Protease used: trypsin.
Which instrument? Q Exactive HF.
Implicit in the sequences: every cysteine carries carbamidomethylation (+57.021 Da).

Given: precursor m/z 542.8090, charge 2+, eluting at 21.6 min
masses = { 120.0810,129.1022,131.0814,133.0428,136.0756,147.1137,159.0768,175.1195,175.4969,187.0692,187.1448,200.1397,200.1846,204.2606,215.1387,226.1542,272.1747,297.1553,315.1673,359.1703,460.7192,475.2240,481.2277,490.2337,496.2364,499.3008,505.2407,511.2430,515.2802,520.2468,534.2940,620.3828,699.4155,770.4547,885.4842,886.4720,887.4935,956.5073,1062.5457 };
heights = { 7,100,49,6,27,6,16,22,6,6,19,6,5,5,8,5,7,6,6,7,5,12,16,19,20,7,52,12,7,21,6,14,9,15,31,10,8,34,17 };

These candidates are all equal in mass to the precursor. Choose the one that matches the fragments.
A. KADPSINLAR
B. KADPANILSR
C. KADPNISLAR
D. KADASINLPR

Answer: D
Tally of matched b and y ions: 6 for A, 6 for B, 6 for C and 8 for D.

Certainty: 99%
Assigned peaks: 175.1195 is y1 | 200.1397 is b2 | 272.1747 is y2 | 297.1553 is b3-H2O | 315.1673 is b3 | 499.3008 is y4 | 534.2940 is parent-NH3++ | 699.4155 is y6 | 770.4547 is y7 | 885.4842 is y8